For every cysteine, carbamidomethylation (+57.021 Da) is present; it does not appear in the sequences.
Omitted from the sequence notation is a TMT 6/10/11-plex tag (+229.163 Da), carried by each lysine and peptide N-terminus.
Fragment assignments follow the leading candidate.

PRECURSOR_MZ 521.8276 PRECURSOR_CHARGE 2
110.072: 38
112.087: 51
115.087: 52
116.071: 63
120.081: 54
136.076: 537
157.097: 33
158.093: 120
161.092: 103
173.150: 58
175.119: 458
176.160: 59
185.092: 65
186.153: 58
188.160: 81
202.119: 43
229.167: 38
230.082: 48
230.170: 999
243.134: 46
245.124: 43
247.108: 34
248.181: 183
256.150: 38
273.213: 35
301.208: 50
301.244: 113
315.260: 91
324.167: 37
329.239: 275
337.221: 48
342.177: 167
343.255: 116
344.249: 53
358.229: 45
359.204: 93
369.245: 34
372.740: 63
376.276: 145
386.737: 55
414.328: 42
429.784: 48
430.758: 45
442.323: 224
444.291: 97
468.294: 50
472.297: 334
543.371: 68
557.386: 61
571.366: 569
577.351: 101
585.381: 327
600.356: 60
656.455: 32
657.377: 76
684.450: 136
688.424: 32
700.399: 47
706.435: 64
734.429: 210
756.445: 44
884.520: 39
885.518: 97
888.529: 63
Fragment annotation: immonium R-NH3 = 112.087; y1-NH3+ = 158.093; y1+ = 175.119; tag ion = 230.170; y2-NH3+ = 245.124; a1+ = 315.260; y3-NH3+ = 342.177; b1+ = 343.255; y3+ = 359.204; b2+ = 472.297; a3+ = 557.386; b3+ = 585.381; a4+ = 656.455; b4+ = 684.450; y6+ = 700.399
Best match: LELVPSR
Confidence: strong, 85%
Runners-up: other [very weak, 15%]
Elemental formula: C44[13C]4H84N11[15N]O13; Mass error: +2.0 ppm; Explained intensity: 41%; Bonds covered: 5 of 6; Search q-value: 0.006; Neutral mass: 1041.641 Da; Residues whose order the peaks leave open: P5-S6

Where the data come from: Protease: trypsin. The mass spectrometer used was Q Exactive HF, with HCD as the fragmentation method.